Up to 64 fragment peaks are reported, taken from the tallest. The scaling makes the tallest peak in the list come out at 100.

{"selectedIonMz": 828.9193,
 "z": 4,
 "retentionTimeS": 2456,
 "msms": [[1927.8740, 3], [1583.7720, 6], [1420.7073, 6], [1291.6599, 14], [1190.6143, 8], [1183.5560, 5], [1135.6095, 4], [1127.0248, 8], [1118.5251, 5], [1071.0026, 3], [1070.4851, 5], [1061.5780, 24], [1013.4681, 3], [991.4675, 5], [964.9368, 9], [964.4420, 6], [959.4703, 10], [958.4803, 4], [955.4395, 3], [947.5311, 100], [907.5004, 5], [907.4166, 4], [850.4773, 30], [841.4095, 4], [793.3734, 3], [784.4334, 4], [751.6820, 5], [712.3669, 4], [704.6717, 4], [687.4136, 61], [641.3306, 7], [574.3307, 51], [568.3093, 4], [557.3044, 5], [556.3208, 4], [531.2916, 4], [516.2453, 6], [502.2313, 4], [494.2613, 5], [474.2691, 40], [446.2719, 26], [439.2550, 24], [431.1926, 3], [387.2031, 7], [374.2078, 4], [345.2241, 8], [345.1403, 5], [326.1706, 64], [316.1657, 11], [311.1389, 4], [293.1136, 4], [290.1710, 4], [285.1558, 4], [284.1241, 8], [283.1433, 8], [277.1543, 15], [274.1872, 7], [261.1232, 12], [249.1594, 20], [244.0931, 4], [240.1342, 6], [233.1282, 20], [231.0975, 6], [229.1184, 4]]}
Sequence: IPLDPAFAEKADEGKFYETENPYLQTAVR
Posterior probability: 98%
Close rivals: none found
Precursor mass error: +3.9 ppm
Matched intensity: 85%
Bonds covered: 14 of 28
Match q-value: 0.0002
Organism: Roseburia intestinalis
Order not shown by the fragments: I1-D4, P5-E13, G14-F16, V28-R29
Fragment matches:
274.19 → y2
345.22 → y3
446.27 → y4
574.33 → y5
687.41 → y6
850.48 → y7
947.53 → y8
474.27 → y8++
1061.58 → y9
531.29 → y9++
1190.61 → y10
1291.66 → y11
1420.71 → y12
1583.77 → y13
958.48 → y16++
439.26 → b4
1183.56 → b21++
556.32 → y5-H2O
557.30 → y5-NH3
1135.61 → b11-H2O
568.31 → b11-H2O++
229.12 → internal LD
231.10 → internal ET
233.13 → internal PY-CO
244.09 → internal EN
249.16 → internal YL-CO
261.12 → internal PY
277.15 → internal YL
283.14 → internal FY-CO
284.12 → internal DPA
293.11 → internal YE
311.14 → internal FY
316.17 → internal PAF
326.17 → internal PLD
345.14 → internal TEN
374.21 → internal PYL
387.20 → internal PAFA
431.19 → internal DPAF
494.26 → internal PLDPA
516.25 → internal PAFAE
641.33 → internal PLDPAF

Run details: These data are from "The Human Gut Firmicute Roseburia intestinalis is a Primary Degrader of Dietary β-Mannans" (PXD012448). In terms of species, the sample is from Roseburia intestinalis L1-82. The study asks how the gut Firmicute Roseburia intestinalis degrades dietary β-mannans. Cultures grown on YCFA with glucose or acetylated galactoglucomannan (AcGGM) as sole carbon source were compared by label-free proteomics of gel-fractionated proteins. Sample conditions: strain: L1-82; genome: PRJNA30005; medium: YCFA with 0.5% acetylated galactoglucomannan; time: mid-exponential phase. The digestion used trypsin. MS/MS on Q Exactive, fragmentation by HCD.